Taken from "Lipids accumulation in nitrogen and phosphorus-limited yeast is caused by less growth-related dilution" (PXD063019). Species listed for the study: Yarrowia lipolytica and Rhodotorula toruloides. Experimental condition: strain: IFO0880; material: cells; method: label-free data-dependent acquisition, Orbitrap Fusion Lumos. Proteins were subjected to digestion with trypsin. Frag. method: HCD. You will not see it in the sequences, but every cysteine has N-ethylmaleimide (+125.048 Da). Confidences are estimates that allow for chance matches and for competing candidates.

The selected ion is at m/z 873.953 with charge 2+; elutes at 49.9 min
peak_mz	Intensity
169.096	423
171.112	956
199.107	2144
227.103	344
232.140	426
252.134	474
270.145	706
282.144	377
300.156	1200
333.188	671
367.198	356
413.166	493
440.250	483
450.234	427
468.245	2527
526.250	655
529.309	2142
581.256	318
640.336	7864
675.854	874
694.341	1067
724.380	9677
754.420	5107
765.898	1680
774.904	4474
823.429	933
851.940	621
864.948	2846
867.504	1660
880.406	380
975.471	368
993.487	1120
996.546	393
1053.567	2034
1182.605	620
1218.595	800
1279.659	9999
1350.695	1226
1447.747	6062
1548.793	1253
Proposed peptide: TPTPAPEGELPQPVTGR
Certainty: confident
Mods: none
Chemical formula: C76H123N21O26
Matched intensity: 99%
Backbone bonds with an ion: 13 of 16
Measured neutral mass: 1745.891 Da
Identified fragments:
1279.66 y12
724.38 y14 2+
640.34 y12 2+
1447.75 y14
754.42 y7
774.90 y15 2+
864.95 precursor-H2O 2+
468.25 b5
199.11 b2
529.31 y5
1053.57 y10
765.90 y15-H2O 2+
867.50 y8
1548.79 y15
1350.70 y13
300.16 b3
993.49 b10
694.34 b7
171.11 a2
823.43 y16 2+
675.85 y13 2+
1218.60 b12
270.15 internal-TPA
333.19 y3
526.25 internal-PEGEL
1182.61 y11
413.17 internal-PEGE
440.25 a5
252.13 internal-TPA-H2O
450.23 b5-H2O
232.14 y2
169.10 internal-PA
996.55 y9
880.41 b9
282.14 b3-H2O
975.47 b10-H2O
367.20 internal-PTPA
227.10 internal-PE
581.26 internal-PAPEGE